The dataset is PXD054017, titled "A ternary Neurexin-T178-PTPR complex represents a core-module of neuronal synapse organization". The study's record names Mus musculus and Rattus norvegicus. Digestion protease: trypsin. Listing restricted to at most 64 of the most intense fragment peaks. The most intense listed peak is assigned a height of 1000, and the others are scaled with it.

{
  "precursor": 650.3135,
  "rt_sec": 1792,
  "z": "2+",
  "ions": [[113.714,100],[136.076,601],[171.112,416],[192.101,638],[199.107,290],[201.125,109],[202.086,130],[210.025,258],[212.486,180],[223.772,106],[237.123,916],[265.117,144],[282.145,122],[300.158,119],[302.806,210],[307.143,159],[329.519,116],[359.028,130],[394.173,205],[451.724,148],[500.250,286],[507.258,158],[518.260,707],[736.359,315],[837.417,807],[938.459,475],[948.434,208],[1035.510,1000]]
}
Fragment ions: 307.14 [y2 +C[+57.0215]K]; 394.17 [y3 +S]; 507.26 [y4 +L]; 736.36 [y6 +TQ]; 837.42 [y7 +T]; 938.46 [y8 +T]; 1035.51 [y9 +P]; 518.26 [y9^2+]; 265.12 [b2 +YT]; 237.12 [a2]; 171.11 [internal TP-CO]; 199.11 [internal TP]; 136.08 [Imm-Y]
Best match: YTPTTTQLSC[+57.0215]K
Conf.: high, 99%
Modified residues: carbamidomethylation on C10
Elemental formula: C55H90N14O20S
Calculated monoisotopic mass: 1298.6177 Da
Matched intensity: 68%
Backbone bonds with an ion: 7 of 10